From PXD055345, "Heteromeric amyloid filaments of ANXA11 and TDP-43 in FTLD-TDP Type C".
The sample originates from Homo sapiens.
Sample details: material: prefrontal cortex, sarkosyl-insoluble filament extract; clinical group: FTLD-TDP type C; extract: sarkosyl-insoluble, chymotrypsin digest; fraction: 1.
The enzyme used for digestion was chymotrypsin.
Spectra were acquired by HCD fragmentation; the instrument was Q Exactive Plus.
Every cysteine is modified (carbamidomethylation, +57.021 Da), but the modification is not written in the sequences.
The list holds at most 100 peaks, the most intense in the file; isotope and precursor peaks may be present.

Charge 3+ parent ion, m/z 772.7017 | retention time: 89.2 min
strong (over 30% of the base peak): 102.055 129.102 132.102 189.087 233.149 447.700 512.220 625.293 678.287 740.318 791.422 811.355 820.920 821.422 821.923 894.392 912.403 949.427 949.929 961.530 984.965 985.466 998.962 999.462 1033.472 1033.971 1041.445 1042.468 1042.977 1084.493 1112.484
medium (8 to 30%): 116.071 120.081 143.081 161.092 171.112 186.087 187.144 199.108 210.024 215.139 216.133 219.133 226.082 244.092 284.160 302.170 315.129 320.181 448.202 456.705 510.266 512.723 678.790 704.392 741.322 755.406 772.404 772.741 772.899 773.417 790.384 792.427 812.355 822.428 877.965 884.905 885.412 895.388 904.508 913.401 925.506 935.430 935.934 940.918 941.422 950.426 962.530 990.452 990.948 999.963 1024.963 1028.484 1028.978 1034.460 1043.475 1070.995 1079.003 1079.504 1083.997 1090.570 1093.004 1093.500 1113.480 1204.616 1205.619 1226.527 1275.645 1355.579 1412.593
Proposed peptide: [Gln->pyro-Glu]-QRELDDATEANEGLSREVSTL, almost certain
Modifications: cyclisation to pyroglutamate on the N-terminus
Elemental formula: C94H154N28O40
Monoisotopic mass: 2315.0877 Da
Error: -1.9 ppm
Explained intensity: 75%
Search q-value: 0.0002
Source protein: Myosin-10 (MYH10, P35580)
What each peak is: immonium E 102.055, y1 132.102, int. ST-CO 161.092, int. GL 171.112, int. AN 186.087, int. ST 189.087, y2-H2O 215.139, int. NE-H2O 226.082, y2 233.149, int. NE 244.092, y3-H2O 302.170, int. EAN 315.129, y3 320.181, b8-H2O^2 447.700, b8-H2O^2 M+1 448.202, b8^2 456.705, b4 510.266, b9-H2O^2 512.220, b9-H2O^2 M+1 512.723, b5 625.293, b12^2 678.287, b12^2 M+1 678.790, y6 704.392, b6 740.318, b6 M+1 741.322, y7 791.422, y7 M+1 792.427, b7 811.355, b7 M+1 812.355, b16^2 884.905, b16^2 M+1 885.412, b8-H2O 894.392, b8-H2O M+1 895.388, y8 904.508, b8 912.403, b8 M+1 913.401, b17-NH3^2 940.918, b17-NH3^2 M+1 941.422, b17^2 949.427, b17^2 M+1 949.929, b17^2 M+2 950.426, y9 961.530, y9 M+1 962.530, b18-NH3^2 990.452, b18-NH3^2 M+1 990.948, b18^2 998.962, b18^2 M+1 999.462, b18^2 M+2 999.963, b19-H2O^2 1033.472, b19-H2O^2 M+1 1033.971, b9 1041.445, b19^2 1042.468, b19^2 M+1 1042.977, b19^2 M+2 1043.475, b20-H2O^2 1083.997, b20-NH3^2 1084.493, y10 1090.570, b20^2 1093.004, b20^2 M+1 1093.500, b10 1112.484, b10 M+1 1113.480, y11 1204.616, y11 M+1 1205.619, b11 1226.527, y12 1275.645, b12 1355.579, b13 1412.593